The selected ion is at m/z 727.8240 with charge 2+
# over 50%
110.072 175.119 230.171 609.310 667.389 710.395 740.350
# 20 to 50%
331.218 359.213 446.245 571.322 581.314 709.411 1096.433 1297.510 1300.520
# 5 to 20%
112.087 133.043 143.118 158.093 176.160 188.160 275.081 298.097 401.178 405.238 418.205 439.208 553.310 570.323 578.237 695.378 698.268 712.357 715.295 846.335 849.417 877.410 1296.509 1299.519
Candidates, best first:
- [TMT6plex]-ESYMHC[Carbamidomethyl]NER: very strong, 99%
Mods: a TMT 6/10/11-plex tag on the N-terminus and carbamidomethylation on C6
Precursor mass error: +3.7 ppm
Explained intensity: 66%
Bonds covered: 7 of 8
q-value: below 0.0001
What each peak is:
ion	m/z
immonium H	110.072
immonium R-NH3	112.087
immonium C(cam)	133.043
y1-NH3+	158.093
y1+	175.119
whole tag	230.171
int(C[Carbamidomethyl]N)	275.081
int(HC[Carbamidomethyl])	298.097
a1+	331.218
b1+	359.213
y3-NH3+	401.178
y3+	418.205
b5++	439.208
b2+	446.245
y4+	578.237
a3+	581.314
b3+	609.310
y5-NH3+	698.268
a4+	712.357
y5+	715.295
b4+	740.350
y6+	846.335
a5+	849.417
b5+	877.410
y8+	1096.433

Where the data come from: The biological source of the sample is Mus musculus. Sample conditions: material: skeletal muscle. The peptides come from proteins digested with trypsin. These spectra were measured on Q Exactive HF.